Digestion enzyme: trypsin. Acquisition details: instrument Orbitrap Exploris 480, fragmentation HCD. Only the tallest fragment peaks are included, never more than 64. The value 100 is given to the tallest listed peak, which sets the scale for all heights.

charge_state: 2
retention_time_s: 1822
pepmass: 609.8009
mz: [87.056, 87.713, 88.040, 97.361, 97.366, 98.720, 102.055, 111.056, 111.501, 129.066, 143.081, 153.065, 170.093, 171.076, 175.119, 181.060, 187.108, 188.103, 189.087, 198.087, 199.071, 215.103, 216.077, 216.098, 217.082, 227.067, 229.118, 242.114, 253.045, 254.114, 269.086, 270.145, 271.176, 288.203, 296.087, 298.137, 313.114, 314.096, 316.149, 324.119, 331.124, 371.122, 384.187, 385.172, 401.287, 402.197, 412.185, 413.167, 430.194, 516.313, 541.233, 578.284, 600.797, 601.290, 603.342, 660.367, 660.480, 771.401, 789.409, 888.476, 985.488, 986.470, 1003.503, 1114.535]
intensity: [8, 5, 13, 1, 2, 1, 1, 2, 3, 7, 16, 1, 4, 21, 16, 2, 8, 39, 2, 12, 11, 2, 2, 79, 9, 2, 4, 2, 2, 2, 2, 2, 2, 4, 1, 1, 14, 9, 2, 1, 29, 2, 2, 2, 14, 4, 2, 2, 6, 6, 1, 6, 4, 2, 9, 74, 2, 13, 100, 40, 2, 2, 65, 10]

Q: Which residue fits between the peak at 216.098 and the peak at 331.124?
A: Measured gap 115.026 versus residue mass 115.027: a match to aspartate (D).

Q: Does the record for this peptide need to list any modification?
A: None.

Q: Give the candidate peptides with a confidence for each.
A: NTDVEGSDIIR
Reliability: probable
Alternatives: NTDVEGSDILR (outside chance)

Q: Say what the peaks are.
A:
87.056	a1
88.040	imm D
102.055	imm E
175.119	y1
187.108	int(DV-CO)
188.103	a2
189.087	int(TD-CO)
198.087	b2-H2O
199.071	b2-NH3
215.103	int(DV)
216.098	b2
217.082	int(TD)
229.118	int(VE)
271.176	y2-NH3
288.203	y2
298.137	int(TDV-H2O)
313.114	b3-H2O
314.096	b3-NH3
316.149	int(TDV)
331.124	b3
401.287	y3
402.197	a4
412.185	b4-H2O
413.167	b4-NH3
430.194	b4
516.313	y4
600.797	p-H2O(2+)
601.290	p-NH3(2+)
603.342	y5
660.367	y6
771.401	y7-H2O
789.409	y7
888.476	y8
985.488	y9-H2O
986.470	y9-NH3
1003.503	y9

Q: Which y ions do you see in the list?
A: y1, y2, y3, y4, y5, y6, y7, y8 and y9.

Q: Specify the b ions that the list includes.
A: b2, b3 and b4.

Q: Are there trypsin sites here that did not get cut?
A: None.